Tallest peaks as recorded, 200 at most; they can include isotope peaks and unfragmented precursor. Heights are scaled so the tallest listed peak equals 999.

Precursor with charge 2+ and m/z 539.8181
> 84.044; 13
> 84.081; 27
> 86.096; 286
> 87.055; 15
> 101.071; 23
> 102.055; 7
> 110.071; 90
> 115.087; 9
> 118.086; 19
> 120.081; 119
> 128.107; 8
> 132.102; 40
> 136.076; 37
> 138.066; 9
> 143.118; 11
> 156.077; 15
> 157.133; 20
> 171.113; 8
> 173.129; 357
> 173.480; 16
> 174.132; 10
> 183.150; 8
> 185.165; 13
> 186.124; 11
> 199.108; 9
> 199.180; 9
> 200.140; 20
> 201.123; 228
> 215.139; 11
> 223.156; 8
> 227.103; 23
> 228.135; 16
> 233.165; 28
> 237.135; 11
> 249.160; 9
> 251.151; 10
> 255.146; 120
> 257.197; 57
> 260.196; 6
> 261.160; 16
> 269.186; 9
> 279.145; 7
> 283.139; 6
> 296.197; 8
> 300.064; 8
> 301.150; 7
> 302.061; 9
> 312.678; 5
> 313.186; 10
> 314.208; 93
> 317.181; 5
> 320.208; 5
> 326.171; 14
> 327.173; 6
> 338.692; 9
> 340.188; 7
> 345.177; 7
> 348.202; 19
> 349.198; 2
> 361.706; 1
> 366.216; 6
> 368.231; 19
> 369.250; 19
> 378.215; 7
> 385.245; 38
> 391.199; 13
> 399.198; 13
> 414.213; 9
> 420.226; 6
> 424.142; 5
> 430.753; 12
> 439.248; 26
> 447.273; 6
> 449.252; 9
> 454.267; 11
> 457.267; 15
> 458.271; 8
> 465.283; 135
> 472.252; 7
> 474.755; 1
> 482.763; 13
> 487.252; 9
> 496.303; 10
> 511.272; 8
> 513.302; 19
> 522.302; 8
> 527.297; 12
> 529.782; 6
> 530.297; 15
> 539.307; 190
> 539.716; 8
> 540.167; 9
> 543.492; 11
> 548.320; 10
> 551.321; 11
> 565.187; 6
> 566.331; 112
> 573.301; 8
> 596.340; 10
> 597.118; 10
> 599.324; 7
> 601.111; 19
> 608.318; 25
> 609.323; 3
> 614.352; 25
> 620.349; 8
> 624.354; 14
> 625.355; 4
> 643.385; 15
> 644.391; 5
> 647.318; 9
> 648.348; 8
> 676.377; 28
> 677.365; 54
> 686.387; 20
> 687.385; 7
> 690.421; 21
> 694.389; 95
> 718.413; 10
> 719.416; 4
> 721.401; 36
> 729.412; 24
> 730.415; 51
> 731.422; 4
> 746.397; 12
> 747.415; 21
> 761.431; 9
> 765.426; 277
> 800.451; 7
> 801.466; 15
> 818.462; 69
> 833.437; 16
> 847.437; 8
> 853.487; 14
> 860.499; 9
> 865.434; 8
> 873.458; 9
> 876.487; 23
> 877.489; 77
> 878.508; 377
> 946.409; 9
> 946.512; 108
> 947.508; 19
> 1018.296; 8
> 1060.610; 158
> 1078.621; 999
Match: SLLAQTPLHV, secure, 99%
PTMs: none | Mass error: +3.2 ppm | Backbone bonds with an ion: 9 of 9 | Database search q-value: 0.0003 | From protein: Receptor-interacting serine/threonine-protein kinase 4 (RIPK4, P57078) | Species: Homo sapiens | Precursor neutral mass: 1077.622 Da | Residues whose order the peaks leave open: none
Labelled peaks: 84.044: Q-NH3 immonium; 86.096: L/I immonium; 101.071: Q immonium; 110.071: H immonium; 118.086: y1; 171.113: int(TP-CO); 173.129: a2; 174.132: a2+i; 199.108: int(TP); 201.123: b2; 223.156: int(LH-CO); 237.135: y2-H2O; 251.151: int(LH); 255.146: y2; 283.139: int(AQT-H2O); 296.197: b3-H2O; 301.150: int(AQT); 313.186: int(LAQ); 314.208: b3; 338.692: y6-H2O^2; 348.202: int(PLH); 368.231: y3; 385.245: b4; 430.753: y8-H2O^2; 447.273: y4-H2O; 449.252: int(TPLH); 465.283: y4; 496.303: y9^2; 513.302: b5; 548.320: y5-H2O; 566.331: y5; 596.340: b6-H2O; 614.352: b6; 676.377: y6-H2O; 677.365: y6-NH3; 694.389: y6; 747.415: y7-H2O; 765.426: y7; 860.499: y8-H2O; 878.508: y8; 1078.621: p

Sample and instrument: Sample: Homo sapiens. The sample: run type: fraction series; strain: SK-N-MC expressing HLA-A*02:01; material: cells; health: Ewing sarcoma; treatment: untreated; extract: HLA class I peptides (bb7.2 immunoprecipitation); fraction: 5. Protease treatment was omitted before the peptides were measured. Run on Orbitrap Fusion.